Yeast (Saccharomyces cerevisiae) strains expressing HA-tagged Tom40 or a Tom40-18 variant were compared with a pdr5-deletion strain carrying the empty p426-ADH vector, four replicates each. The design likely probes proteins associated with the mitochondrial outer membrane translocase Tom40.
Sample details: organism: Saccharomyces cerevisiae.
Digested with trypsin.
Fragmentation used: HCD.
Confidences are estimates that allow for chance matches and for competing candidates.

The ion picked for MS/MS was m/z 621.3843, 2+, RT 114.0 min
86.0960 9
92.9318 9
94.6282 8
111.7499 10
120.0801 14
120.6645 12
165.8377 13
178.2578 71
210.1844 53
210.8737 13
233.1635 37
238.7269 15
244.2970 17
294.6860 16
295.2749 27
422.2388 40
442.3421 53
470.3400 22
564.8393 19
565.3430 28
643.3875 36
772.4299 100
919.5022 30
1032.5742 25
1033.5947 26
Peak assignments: none
Interpretation: not identified